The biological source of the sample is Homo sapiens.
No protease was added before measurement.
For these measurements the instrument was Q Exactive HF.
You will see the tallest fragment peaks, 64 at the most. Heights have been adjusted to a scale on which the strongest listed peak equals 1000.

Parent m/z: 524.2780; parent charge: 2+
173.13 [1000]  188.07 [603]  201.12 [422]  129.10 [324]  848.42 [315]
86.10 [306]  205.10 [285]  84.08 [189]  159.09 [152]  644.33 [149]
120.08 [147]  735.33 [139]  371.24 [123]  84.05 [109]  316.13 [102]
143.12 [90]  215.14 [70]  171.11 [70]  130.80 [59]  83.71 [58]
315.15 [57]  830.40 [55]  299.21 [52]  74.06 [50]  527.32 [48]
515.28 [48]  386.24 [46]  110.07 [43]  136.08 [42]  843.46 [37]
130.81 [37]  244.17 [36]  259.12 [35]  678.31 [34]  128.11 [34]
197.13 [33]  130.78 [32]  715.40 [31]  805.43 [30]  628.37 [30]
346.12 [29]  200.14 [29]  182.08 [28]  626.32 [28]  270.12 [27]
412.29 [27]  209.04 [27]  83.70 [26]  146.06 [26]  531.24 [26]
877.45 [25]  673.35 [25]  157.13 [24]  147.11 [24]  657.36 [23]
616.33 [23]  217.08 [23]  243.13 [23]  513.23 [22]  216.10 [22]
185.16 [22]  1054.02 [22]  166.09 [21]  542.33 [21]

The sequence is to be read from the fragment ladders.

The precursor ion at m/z 524.2780 carries charge 2+, so its neutral mass is 1046.541 Da.

Reading the b ions from the N-terminus, with a proton (1.007) as the start:
b2 171.11: +170.10 = possibly A + V, or G + L/I
b3 299.21: +128.10 = K
b4 412.29: +113.08 = L/I
b5 527.32: +115.03 = D
b6 628.37: +101.05 = T
b7 715.40: +87.03 = S
b8 843.46: +128.06 = Q
Delta (MH+ - H2O - last b): 186.08 = W

Putting the steps together: (170.10 Da)KLDTSQW. This is not a full sequence. L stands for leucine or isoleucine, which have the same mass.

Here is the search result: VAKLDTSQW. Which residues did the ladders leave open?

170.10 = VA (calculated 170.106)
Total: 1046.540 Da calculated, 1046.541 Da from the precursor.

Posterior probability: 99%
Fragment annotation: 74.06 imm(T), 84.05 imm(Q-NH3), 84.08 imm(K-NH3), 86.10 imm(L/I), 143.12 a2, 159.09 imm(W), 171.11 b2, 205.10 y1, 299.21 b3, 315.15 y2-H2O, 316.13 y2-NH3, 412.29 b4, 527.32 b5, 628.37 b6, 715.40 b7, 843.46 b8, 877.45 y7